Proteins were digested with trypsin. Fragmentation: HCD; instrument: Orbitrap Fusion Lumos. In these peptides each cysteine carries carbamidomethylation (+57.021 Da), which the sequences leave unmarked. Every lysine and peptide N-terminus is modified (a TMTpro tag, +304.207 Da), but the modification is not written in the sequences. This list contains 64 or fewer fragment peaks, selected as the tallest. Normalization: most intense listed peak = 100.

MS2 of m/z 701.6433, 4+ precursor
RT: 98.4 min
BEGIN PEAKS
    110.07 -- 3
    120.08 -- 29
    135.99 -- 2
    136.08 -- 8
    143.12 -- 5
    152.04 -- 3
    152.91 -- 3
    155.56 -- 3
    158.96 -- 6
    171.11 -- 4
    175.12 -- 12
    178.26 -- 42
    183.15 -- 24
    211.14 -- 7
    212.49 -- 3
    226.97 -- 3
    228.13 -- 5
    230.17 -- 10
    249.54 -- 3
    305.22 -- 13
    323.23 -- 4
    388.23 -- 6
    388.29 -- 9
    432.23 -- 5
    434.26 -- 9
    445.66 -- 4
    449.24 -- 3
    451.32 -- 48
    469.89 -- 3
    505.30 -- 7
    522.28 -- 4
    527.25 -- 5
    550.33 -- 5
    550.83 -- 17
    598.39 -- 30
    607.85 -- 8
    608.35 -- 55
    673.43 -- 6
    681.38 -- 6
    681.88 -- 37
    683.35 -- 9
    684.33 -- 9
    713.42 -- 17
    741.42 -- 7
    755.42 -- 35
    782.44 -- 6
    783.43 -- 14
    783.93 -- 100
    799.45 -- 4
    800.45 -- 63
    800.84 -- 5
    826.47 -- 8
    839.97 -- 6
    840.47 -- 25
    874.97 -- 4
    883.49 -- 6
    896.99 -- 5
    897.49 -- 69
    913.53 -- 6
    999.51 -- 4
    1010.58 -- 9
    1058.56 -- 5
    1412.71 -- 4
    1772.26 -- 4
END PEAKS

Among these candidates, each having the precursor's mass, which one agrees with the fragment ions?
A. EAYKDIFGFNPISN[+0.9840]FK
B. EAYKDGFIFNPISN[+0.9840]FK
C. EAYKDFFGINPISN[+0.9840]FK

C
Matched b and y ions by option: 12 for A, 12 for B and 15 for C.

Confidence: confident, 99%
Assigned peaks:
451.32: y1 +K
598.39: y2 +F
713.42: y3 +N[+0.9840]
800.45: y4 +S
913.53: y5 +I
1010.58: y6 +P
434.26: b1 +E
505.30: b2 +A
550.83: b4(2+) +YK
608.35: b5(2+) +D
681.88: b6(2+) +F
755.42: b7(2+) +F
783.93: b8(2+) +G
840.47: b9(2+) +I
897.49: b10(2+) +N
782.44: y4-H2O
783.43: y4-NH3
143.12: int GI-CO
171.11: int GI
183.15: int PI-CO
211.14: int PI
228.13: int IN
432.23: int FGIN
120.08: immonium F
136.08: immonium Y
305.22: whole tag